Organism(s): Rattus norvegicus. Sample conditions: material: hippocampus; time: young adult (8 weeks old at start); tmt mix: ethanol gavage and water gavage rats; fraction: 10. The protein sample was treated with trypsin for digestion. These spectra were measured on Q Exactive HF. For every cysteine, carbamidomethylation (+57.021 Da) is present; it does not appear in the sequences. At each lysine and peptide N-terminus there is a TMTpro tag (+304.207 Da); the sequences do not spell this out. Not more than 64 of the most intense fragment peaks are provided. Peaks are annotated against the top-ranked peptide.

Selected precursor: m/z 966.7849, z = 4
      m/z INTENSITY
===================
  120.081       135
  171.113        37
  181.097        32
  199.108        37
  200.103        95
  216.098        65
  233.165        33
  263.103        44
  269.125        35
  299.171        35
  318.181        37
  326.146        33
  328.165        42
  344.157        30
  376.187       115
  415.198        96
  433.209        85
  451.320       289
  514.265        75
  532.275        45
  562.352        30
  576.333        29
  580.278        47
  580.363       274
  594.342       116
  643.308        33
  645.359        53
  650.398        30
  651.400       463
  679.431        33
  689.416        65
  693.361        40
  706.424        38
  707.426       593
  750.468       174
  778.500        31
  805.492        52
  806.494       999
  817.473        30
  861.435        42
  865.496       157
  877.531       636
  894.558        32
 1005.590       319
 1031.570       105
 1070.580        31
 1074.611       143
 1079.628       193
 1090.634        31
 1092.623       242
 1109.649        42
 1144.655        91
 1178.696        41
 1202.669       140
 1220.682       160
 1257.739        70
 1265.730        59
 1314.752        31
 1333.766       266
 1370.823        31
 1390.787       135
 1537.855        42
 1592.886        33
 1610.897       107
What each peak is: y1 +K 451.320; y2 +E 580.363; y3 +A 651.400; y4 +V 750.468; y5 +D 865.496; y7 +LT 1079.628; y8 +V 1178.696; y9 +S 1265.730; y12 +PTF 1610.897; b3 +TST 594.342; b4 +L 707.426; b5 +V 806.494; b6 +A 877.531; b7 +Q 1005.590; b8 +S 1092.623; b9 +Q 1220.682; b10 +I 1333.766; b11 +G 1390.787; b12 +F 1537.855; y2-H2O 562.352; y12-H2O 1592.886; b3-H2O 576.333; b4-H2O 689.416; b8-H2O 1074.611; b9-H2O 1202.669; a4 679.431; a5 778.500; VA internal 171.113; PT-H2O internal 181.097; PT internal 199.108; AQ internal 200.103; QS internal 216.098; DF internal 263.103; VAQ internal 299.171; IGF internal 318.181; QSQ-H2O internal 326.146; QSQ internal 344.157; FID internal 376.187; GFID internal 433.209; PTFSV internal 532.275; PTFSVL internal 645.359; Imm-F 120.081
Leading candidate: TSTLVAQSQIGFIDFIVEPTFSVLTDVAEK
Confidence: confident, 99%
Calculated monoisotopic mass: 3863.1105 Da
Precursor mass error: -0.0 ppm
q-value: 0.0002
Organism: Rattus norvegicus
Precursor neutral mass: 3863.110 Da
Order not fixed by the main ion series: T1-T3, I13-E18, P19-F21, L24-T25